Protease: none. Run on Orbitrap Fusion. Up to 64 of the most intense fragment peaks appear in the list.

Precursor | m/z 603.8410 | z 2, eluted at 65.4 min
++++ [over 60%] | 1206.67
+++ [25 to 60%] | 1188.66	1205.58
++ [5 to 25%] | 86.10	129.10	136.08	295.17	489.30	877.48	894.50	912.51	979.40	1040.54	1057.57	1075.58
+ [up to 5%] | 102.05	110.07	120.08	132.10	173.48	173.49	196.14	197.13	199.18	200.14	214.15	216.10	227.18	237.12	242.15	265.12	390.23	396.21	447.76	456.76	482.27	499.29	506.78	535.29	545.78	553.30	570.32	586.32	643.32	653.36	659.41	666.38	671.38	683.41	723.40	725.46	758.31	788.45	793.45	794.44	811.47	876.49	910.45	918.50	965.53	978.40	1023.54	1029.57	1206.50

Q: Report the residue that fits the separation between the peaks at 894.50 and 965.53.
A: Here the gap is 71.03, a match for alanine (A) with its residue mass of 71.04.

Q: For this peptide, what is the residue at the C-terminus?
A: Leucine or isoleucine [L/I].

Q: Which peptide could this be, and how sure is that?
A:
- QLAKELGATYL (confident, 99%)

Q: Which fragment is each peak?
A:
86.10 immonium L/I
102.05 immonium E
132.10 y1
136.08 immonium Y
214.15 a2
242.15 b2
295.17 y2
396.21 y3
456.76 b9²⁺
553.30 b5-NH3
570.32 b5
666.38 b6-NH3
683.41 b6
723.40 b7-NH3
793.45 b8-H2O
794.44 b8-NH3
811.47 b8
894.50 y8
912.51 b9
965.53 y9
1057.57 b10-H2O
1075.58 b10
1206.67 prec

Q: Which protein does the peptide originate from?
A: Rho-related BTB domain-containing protein 3 (RHOBTB3, O94955), residues 163 to 173.

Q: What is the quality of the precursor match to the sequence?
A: +1.5 ppm, based on a calculated m/z of 603.8401.

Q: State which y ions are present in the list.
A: y1, y2, y3, y8 and y9.